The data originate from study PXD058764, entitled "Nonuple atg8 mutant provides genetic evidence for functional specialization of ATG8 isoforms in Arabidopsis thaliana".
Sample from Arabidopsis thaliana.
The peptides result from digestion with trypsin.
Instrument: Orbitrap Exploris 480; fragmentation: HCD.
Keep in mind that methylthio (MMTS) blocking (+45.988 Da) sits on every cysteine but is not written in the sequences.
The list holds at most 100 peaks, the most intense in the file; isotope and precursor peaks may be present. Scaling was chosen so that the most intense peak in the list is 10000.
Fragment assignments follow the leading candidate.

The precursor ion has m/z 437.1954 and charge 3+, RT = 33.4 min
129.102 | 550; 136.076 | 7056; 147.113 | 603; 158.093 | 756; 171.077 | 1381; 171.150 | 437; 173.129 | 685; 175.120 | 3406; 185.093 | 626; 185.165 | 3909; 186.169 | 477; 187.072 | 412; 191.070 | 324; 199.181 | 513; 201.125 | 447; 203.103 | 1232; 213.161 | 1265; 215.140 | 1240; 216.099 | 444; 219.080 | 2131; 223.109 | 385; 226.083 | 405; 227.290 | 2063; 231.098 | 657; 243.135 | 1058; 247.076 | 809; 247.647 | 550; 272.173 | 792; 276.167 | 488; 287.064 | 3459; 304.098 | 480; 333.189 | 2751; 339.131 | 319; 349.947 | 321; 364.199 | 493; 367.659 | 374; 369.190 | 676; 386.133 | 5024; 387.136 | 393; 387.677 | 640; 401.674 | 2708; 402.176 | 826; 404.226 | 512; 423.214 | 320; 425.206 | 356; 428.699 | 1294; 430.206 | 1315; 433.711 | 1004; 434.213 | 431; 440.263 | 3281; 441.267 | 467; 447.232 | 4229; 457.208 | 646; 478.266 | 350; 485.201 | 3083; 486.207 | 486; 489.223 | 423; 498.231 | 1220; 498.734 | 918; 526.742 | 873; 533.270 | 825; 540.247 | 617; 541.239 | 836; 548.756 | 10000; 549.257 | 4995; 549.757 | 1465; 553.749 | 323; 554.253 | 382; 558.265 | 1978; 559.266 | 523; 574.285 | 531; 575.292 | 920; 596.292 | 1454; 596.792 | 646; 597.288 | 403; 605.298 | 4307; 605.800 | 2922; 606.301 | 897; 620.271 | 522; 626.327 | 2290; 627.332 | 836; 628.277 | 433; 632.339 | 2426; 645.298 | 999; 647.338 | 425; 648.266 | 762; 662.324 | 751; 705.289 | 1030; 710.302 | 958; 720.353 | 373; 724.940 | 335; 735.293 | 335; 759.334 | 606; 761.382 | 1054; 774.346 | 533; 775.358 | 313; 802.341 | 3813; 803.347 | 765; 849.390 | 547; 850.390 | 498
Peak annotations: 175.120 y1 | 276.167 y2 | 333.189 y3 | 447.232 y4 | 575.292 y5 | 662.324 y6 | 287.064 b2 | 386.133 b3 | 485.201 b4 | 648.266 b5 | 735.293 b6 | 158.093 y1-NH3 | 430.206 y4-NH3 | 558.265 y5-NH3 | 645.298 y6-NH3 | 457.208 a4 | 620.271 a5 | 136.076 imm. Y | 387.136 b3+i | 486.207 b4+i | 559.266 y5-NH3+i
Peptide matches:
  CHVVYSQNGTR | firm
Mods: only the fixed ones; Calculated monoisotopic mass: 1308.5703 Da; Precursor mass error: -4.5 ppm; Intensity explained: 31%; Bonds covered: 9 of 10; Observed mass: 1308.564 Da